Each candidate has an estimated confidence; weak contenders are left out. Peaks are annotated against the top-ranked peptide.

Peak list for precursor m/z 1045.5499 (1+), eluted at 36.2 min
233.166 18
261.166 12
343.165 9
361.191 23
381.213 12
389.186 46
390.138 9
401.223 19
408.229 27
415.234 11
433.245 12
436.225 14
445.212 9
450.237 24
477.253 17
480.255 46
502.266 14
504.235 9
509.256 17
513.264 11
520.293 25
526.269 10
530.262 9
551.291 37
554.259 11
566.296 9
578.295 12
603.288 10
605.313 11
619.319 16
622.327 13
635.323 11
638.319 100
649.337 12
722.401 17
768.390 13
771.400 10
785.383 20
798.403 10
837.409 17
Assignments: 233.166 a2; 261.166 b2; 361.191 y3-18; 408.229 b3; 477.253 b4-18; 480.255 y4; 551.291 y5; 566.296 b5; 638.319 y6; 649.337 b6-18; 768.390 y7-17; 785.383 y7; 798.403 b7
Rank 1: FLFSATMTK
Match probability: 99%
Modified residues: none
Precursor error: +10.7 ppm
Intensity explained: 47%
Cleavages seen: 5 of 8
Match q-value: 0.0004
Protein match: Probable ATP-dependent RNA helicase DDX47 (DDX47, Q9H0S4)
Protein positions: 202-210
Species: Homo sapiens
Neutral mass: 1044.543 Da
Order taken from the database: F1-L2, T6-M7, T8-K9

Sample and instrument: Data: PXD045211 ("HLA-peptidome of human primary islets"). The sample was taken from Homo sapiens. Sample conditions: material: pancreatic islets; clinical group: non-diabetic donor; treatment: none (untreated); extract: HLA class I-bound peptides (W6/32 immunoprecipitation). Take into account that no protease digestion was applied to these peptides. The spectra were recorded on timsTOF SCP.